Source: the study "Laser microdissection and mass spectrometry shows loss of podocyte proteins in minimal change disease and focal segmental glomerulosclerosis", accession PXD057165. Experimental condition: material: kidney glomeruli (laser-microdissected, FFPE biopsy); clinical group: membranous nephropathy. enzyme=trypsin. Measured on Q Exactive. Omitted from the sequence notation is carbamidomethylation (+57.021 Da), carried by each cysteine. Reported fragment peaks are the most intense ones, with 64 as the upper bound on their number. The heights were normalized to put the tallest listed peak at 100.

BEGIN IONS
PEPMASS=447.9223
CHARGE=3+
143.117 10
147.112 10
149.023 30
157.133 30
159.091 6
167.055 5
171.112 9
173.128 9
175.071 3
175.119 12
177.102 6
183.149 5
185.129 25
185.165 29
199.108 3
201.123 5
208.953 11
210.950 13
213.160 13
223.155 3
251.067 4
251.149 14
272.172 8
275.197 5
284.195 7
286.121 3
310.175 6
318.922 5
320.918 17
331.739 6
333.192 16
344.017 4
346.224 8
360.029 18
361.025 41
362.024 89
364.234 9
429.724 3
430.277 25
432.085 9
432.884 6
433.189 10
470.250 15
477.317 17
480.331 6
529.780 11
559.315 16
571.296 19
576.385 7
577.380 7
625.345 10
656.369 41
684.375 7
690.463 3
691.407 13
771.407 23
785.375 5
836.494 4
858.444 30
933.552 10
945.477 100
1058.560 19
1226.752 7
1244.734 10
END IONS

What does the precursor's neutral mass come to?
A neutral mass of 1340.745 Da follows from (m/z − 1.00728) × 3.

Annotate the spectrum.
147.112,y1
157.133,a2
159.091,imm. W
185.129,b2
284.195,b3
333.192,y2
429.724,y7^2+
470.250,y3
529.780,y9^2+
571.296,y4
684.375,y5
771.407,y6
858.444,y7
945.477,y8
1058.560,y9

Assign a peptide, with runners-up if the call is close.
LAVLSSSLTHWK (confidence 99%)

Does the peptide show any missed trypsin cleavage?
No missed sites.

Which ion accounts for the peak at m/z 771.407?
m/z 771.407 represents y6, namely the last 6 residues (SLTHWK), charge 1+.

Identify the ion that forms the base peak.
m/z 945.477: y8, the last 8 residues (SSSLTHWK), charge 1+.